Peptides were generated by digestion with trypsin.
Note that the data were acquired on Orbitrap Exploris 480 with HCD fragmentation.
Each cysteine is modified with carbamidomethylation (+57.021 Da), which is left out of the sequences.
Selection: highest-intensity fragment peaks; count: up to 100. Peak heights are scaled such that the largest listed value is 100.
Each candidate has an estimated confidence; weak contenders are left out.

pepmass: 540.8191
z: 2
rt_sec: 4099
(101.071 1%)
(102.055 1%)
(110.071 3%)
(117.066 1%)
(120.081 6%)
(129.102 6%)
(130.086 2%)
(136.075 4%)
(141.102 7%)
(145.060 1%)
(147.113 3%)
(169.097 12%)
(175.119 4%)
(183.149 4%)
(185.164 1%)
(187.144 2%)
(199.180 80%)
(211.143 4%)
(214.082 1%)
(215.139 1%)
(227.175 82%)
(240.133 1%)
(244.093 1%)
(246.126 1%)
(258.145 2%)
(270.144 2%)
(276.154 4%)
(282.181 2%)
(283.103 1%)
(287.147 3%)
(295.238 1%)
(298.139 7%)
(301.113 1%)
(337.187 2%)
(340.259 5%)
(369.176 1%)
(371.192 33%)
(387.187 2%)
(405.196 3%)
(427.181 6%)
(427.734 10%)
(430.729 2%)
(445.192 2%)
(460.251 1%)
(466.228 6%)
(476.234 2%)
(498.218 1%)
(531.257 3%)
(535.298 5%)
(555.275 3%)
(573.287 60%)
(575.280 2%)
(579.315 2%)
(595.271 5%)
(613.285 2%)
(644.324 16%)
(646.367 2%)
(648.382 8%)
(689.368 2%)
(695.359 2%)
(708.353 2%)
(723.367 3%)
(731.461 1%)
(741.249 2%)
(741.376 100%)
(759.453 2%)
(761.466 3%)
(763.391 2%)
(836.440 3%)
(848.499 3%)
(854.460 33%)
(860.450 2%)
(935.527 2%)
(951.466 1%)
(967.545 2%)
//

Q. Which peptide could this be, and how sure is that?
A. LILPAPAEEK [0.99]

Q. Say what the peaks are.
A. immonium E 102.06, y1-H2O 129.10, y1-NH3 130.09, PA-CO internal 141.10, y1 147.11, PA internal 169.10, LP-CO internal 183.15, a2 199.18, LP internal 211.14, b2 227.18, APA internal 240.13, y2-H2O 258.15, y2 276.15, LPA internal 282.18, y5++ 287.15, PAE internal 298.14, PAPA internal 337.19, b3 340.26, APAE internal 369.18, y7++ 371.19, y3-H2O 387.19, y3 405.20, PAEE internal 427.18, y8++ 427.73, PAPAE internal 466.23, y4 476.23, y5-H2O 555.28, y5 573.29, PAPAEE internal 595.27, y6 644.32, y7-H2O 723.37, y7 741.38, y8 854.46, y9 967.55